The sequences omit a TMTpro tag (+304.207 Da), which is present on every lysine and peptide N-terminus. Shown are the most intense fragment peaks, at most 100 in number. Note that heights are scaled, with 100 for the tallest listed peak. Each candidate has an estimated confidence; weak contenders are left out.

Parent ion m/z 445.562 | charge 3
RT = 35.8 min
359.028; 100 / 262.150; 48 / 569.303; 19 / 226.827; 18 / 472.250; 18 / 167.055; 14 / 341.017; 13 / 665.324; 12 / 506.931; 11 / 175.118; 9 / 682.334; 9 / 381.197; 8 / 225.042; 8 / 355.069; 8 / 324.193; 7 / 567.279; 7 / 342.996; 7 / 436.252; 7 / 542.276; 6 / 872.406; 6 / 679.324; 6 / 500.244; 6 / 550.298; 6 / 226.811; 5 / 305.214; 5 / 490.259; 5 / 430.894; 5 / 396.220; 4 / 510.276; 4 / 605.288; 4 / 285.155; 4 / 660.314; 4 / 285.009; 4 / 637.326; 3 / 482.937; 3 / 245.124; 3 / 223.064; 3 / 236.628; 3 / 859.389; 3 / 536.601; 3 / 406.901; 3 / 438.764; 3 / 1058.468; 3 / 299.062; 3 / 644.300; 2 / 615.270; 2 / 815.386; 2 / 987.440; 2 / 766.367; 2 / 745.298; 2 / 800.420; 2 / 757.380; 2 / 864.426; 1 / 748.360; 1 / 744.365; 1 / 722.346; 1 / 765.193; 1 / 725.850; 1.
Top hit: MNDTPPAER
Confidence in the match: almost certain, 99%
Elemental formula: C49[13C]7H92N14[15N]2O19S; Calculated monoisotopic mass: 1333.6621 Da; Explained intensity: 20%; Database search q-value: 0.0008; Precursor neutral mass: 1333.664 Da; Order taken from the database: P6-E8
Fragment matches: y1 = 175.12 | y4++ = 236.63 | y5++ = 285.16 | tag ion = 305.21 | b1 = 436.25 | y4 = 472.25 | b2 = 550.30 | y5 = 569.30 | a3 = 637.33 | b3 = 665.32 | b4-H2O = 748.36 | b4 = 766.37

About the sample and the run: Proteolysis was carried out with trypsin. For these measurements the instrument was Orbitrap Fusion Lumos.